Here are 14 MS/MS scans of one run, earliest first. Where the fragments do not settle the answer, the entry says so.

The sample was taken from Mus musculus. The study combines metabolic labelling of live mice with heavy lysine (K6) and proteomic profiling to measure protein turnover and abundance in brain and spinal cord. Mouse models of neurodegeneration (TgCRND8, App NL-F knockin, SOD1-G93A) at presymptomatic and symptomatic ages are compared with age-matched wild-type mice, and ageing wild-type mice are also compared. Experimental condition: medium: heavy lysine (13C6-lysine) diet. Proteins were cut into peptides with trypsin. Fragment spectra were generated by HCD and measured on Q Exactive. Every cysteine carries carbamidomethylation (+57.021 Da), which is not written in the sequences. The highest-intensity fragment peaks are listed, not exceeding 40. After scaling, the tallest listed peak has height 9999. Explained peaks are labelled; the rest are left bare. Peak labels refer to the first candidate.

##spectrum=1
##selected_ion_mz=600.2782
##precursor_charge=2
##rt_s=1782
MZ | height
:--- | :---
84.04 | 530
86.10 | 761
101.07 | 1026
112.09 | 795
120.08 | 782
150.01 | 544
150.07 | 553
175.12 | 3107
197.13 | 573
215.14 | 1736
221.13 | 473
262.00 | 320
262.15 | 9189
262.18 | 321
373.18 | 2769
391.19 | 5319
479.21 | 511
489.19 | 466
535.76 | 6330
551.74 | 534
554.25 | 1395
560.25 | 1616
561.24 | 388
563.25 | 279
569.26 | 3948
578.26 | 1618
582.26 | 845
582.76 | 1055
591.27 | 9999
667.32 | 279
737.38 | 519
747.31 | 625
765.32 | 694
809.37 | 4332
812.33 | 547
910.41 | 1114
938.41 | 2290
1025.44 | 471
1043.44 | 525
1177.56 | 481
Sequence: not identified

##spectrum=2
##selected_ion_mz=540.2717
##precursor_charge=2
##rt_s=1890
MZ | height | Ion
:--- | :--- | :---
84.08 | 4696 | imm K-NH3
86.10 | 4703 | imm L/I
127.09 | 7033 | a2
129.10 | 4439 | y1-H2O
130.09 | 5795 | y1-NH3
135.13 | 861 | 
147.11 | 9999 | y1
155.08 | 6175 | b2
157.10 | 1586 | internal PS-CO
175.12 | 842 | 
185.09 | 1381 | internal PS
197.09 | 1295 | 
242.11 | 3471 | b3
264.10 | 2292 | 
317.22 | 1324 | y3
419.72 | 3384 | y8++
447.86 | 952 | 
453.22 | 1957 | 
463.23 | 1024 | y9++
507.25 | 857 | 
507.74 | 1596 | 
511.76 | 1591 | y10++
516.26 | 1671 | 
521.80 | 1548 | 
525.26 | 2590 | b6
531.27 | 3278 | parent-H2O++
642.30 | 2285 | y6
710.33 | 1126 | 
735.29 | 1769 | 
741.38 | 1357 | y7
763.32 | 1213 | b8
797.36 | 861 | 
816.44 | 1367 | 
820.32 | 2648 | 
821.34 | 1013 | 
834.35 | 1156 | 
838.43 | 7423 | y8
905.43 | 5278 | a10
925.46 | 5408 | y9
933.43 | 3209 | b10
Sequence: GPSPVSSEGIK with a sodium ion in place of a proton (+21.982 Da) (unlocalised) (confidence 90%)

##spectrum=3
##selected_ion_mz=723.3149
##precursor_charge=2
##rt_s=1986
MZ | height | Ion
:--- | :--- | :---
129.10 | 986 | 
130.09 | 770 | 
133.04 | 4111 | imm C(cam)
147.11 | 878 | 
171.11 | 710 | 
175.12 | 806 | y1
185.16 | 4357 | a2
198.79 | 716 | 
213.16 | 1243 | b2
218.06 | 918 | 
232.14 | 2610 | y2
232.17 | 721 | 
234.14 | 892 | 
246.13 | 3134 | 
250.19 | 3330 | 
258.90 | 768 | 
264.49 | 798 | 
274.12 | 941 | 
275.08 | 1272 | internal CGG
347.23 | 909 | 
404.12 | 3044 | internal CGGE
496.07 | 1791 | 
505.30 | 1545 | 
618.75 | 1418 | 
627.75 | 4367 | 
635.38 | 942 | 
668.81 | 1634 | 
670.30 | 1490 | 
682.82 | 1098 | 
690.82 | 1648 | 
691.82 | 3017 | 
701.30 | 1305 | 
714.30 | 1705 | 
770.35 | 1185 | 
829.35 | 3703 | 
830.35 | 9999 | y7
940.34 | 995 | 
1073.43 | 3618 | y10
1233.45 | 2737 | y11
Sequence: VLCGGEPCPEN[Deamidated]GR (confidence 70%)

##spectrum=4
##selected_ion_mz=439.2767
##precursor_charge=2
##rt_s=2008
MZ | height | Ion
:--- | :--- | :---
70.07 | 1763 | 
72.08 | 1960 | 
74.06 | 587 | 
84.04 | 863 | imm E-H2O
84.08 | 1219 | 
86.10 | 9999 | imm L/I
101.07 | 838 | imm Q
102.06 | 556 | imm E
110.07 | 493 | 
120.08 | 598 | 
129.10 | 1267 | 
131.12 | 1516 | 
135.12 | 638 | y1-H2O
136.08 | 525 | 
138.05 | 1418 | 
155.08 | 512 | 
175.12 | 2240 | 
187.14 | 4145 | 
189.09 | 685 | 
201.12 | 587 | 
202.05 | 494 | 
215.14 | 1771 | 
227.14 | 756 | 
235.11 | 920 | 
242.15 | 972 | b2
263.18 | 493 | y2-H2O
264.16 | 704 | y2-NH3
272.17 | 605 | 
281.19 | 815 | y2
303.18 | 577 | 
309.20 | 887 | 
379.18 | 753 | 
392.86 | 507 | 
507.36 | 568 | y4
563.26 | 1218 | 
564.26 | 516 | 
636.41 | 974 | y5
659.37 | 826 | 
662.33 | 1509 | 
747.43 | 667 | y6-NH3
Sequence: LQELIQK[Label:13C(6)] (confidence 45%)

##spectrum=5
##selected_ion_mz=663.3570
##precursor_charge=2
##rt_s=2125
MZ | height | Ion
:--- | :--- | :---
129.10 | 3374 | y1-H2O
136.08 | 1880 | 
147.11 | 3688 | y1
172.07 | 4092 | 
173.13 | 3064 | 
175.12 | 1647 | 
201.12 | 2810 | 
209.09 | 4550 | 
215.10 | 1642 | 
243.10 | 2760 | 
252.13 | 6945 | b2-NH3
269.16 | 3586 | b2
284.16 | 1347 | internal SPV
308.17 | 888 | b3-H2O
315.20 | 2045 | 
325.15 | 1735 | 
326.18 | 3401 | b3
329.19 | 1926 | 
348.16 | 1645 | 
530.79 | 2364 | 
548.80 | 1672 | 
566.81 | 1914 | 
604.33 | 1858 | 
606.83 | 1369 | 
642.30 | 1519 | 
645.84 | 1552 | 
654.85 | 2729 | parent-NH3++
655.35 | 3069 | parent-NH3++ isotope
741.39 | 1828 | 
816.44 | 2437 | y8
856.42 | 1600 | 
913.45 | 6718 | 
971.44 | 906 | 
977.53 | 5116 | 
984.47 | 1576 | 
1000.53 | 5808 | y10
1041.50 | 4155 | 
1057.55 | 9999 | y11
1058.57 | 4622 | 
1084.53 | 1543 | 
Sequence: [Delta:H(2)C(2)]-NKGPSPVSSEGIK (confidence 30%)

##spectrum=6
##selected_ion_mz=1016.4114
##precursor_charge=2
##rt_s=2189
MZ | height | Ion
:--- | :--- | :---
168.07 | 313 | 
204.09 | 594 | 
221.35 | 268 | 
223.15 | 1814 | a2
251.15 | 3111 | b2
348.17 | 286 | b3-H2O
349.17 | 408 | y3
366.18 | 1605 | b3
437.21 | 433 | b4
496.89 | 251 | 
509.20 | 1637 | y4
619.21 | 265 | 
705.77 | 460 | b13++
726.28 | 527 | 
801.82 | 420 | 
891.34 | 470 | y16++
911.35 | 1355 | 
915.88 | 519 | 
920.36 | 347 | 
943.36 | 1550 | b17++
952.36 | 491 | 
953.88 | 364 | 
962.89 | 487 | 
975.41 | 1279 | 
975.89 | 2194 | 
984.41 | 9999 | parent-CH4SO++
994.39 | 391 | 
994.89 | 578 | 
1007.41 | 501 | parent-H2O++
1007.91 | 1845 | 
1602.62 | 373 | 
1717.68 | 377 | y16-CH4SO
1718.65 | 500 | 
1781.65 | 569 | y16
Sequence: HLDACETM[Oxidation]GNATAICSDK and a sodium ion in place of a proton (+21.982 Da), position not fixed by the fragments (confidence 40%)

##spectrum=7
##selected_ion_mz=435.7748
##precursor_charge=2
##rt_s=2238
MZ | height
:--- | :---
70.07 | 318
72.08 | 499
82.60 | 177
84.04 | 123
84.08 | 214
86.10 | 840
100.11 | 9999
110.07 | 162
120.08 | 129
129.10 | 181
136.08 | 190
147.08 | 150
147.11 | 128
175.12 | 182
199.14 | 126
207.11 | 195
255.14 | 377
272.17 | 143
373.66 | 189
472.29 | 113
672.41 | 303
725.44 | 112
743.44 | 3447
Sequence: no peptide assigned

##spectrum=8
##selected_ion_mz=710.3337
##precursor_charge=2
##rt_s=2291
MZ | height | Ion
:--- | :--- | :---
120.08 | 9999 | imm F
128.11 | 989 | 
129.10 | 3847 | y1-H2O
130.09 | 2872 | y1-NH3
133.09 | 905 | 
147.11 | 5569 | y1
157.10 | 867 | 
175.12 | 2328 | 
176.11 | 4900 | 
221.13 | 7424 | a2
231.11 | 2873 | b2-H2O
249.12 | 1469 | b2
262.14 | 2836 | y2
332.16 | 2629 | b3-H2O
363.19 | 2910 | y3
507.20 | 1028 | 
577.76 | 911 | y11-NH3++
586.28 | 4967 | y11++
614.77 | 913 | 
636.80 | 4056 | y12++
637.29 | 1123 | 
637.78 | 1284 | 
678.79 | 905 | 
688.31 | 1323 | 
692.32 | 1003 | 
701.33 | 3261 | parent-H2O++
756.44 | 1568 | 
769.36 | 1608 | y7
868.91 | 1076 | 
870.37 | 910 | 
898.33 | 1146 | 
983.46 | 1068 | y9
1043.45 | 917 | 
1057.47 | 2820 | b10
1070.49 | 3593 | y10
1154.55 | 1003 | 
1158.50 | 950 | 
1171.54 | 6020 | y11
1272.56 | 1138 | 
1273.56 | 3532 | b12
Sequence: FTTSDVAAIETDK, carrying a sodium ion in place of a proton (+21.982 Da) at an undetermined site (confidence 90%)

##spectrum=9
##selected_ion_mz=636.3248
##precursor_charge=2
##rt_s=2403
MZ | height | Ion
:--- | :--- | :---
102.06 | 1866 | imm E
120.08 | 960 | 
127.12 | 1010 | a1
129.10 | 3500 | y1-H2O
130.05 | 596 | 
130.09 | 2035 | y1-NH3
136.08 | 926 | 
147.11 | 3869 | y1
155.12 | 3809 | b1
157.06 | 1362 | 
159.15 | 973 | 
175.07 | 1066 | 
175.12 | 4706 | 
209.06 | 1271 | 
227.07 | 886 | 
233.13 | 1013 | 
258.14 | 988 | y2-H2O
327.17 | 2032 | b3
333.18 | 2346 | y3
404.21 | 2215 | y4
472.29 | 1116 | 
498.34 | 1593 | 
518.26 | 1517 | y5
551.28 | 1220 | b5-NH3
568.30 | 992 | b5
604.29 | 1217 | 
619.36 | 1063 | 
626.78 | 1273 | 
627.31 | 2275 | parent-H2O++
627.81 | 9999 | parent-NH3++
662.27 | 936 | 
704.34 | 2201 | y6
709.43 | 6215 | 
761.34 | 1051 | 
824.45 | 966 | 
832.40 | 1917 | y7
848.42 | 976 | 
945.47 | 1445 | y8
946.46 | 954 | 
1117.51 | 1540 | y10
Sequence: [Delta:H(2)C(2)]-KGDLQWNAGEK (confidence 90%)
Intensity explained: 60%

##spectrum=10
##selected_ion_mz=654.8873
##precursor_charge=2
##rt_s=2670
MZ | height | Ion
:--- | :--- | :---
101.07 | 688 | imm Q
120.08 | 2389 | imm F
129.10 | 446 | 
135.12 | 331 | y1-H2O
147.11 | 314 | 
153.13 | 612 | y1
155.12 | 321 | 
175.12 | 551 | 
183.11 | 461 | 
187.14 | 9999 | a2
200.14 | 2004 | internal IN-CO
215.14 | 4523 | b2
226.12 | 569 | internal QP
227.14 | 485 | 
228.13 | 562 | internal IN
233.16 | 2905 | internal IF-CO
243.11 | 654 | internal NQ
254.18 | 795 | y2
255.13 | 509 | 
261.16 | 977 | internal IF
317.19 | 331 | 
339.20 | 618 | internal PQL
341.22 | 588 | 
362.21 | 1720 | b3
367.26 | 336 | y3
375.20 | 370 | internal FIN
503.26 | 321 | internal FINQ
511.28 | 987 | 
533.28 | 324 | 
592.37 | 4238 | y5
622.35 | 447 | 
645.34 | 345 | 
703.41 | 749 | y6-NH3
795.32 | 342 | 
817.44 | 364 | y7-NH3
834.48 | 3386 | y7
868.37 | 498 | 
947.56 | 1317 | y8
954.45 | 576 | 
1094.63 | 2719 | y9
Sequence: TIFINQPQLTK[Label:13C(6)] (confidence 99%)
Intensity explained: 85%

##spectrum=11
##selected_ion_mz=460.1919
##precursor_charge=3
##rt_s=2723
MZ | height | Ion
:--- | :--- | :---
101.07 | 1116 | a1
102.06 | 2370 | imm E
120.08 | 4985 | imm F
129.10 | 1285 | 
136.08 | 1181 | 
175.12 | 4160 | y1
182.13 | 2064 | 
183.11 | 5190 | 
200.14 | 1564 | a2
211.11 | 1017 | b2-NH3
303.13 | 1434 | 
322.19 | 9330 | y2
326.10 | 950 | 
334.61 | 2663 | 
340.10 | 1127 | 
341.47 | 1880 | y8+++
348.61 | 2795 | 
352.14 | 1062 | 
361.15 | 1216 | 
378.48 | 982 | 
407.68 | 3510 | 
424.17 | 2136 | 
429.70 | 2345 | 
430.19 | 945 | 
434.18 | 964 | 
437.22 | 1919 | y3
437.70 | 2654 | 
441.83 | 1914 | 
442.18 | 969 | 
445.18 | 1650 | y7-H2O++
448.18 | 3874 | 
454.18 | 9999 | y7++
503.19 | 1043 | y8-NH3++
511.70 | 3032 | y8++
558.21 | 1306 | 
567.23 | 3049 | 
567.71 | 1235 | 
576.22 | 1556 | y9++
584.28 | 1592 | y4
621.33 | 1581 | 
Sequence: QVEDGEVFDFR + a calcium ion in place of two protons (+37.947 Da) (site open) (confidence 90%)

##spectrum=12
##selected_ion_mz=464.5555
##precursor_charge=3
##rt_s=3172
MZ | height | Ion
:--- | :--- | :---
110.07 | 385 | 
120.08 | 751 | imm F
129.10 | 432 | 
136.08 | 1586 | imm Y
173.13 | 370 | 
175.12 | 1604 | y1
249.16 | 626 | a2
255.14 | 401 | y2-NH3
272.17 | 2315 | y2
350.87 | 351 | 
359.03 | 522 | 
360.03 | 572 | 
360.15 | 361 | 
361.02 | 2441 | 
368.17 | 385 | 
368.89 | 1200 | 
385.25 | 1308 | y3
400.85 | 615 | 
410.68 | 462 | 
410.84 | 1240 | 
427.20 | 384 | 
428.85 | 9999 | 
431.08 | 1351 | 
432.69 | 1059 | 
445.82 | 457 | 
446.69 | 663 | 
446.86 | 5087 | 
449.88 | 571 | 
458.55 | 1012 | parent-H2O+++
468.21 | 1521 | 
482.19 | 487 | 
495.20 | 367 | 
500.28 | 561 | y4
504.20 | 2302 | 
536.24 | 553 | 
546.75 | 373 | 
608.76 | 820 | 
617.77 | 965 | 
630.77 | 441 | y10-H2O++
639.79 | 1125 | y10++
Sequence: IYFLSTEDLPR + a potassium ion in place of a proton (+37.956 Da) (site open) (confidence 90%)

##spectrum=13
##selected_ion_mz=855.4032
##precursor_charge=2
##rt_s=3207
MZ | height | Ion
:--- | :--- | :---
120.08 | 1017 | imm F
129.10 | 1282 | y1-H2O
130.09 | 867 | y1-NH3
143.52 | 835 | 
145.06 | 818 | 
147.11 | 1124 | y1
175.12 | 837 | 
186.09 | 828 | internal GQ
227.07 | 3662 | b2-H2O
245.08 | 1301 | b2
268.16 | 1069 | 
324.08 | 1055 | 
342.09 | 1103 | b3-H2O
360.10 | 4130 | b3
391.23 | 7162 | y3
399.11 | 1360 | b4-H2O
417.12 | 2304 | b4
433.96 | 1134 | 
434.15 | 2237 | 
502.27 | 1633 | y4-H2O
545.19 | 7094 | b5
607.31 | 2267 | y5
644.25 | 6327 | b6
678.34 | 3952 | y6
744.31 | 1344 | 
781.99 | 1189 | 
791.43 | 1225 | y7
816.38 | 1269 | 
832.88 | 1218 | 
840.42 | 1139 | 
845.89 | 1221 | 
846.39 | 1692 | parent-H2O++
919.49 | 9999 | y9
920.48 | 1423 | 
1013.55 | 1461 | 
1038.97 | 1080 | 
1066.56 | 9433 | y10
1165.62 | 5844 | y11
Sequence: [Acetyl]-DSDGQVFGALASEPFK (confidence 90%)
Intensity explained: 80%

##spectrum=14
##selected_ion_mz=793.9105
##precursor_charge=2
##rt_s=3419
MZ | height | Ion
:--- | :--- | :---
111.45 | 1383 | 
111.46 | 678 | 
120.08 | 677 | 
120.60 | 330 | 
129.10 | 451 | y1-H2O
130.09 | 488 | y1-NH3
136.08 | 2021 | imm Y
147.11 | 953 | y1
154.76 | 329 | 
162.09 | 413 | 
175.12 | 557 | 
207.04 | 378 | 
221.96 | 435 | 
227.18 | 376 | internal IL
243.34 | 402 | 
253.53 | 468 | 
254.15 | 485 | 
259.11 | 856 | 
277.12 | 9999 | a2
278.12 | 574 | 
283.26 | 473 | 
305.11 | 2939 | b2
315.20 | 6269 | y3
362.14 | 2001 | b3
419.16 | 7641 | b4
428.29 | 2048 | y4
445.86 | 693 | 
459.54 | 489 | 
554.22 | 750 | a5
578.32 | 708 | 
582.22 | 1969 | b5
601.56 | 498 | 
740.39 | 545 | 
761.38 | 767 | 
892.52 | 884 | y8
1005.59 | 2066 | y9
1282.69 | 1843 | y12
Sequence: [Delta:H(2)C(2)]-DYGGYLSTYILPAK (confidence 90%)
Intensity explained: 78%